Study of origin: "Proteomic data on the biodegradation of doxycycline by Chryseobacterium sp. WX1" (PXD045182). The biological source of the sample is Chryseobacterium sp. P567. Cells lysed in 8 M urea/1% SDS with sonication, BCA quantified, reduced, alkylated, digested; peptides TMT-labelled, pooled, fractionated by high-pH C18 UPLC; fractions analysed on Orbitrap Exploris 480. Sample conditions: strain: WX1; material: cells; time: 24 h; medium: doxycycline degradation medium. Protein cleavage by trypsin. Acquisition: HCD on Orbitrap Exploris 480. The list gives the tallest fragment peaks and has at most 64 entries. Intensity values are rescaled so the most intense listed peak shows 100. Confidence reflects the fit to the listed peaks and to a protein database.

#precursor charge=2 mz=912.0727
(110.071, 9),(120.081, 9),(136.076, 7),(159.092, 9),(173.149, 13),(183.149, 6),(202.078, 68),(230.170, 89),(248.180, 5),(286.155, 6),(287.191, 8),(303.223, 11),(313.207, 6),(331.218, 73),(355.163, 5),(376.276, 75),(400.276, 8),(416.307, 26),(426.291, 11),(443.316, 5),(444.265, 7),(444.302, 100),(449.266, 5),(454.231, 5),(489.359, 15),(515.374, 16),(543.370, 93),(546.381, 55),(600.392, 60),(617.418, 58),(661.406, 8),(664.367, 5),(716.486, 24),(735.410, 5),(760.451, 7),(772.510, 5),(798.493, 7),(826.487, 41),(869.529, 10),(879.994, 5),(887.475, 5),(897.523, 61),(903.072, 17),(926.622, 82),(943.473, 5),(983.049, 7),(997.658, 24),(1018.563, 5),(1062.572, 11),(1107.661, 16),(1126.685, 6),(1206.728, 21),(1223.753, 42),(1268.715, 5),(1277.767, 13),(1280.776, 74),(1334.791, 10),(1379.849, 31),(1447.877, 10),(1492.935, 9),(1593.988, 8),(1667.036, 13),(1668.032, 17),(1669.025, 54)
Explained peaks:
376.276 y1 +K[TMT6plex]
489.359 y2 +I
546.381 y3 +G
617.418 y4 +A
716.486 y5 +V
926.622 y7 +PL
997.658 y8 +A
1223.753 y10 +PE
1280.776 y11 +G
1379.849 y12 +V
1492.935 y13 +I
331.218 b1 +[TMT6plex]-T
444.302 b2 +I
543.370 b3 +V
600.392 b4 +G
826.487 b6 +PE
897.523 b7 +A
1107.661 b9 +PL
1206.728 b10 +V
1277.767 b11 +A
1334.791 b12 +G
1447.877 b13 +I
426.291 b2-H2O
303.223 a1
416.307 a2
515.374 a3
798.493 a6
869.529 a7
903.072 precursor-H2O 2+
355.163 internal-GPEA
230.170 whole tag
Match: [TMT6plex]-TIVGPEAPLVAGIK[TMT6plex] [0.70] / [TMT6plex]-TIVGPEAPLVAGLK[TMT6plex] [0.30]
Measured neutral mass: 1822.131 Da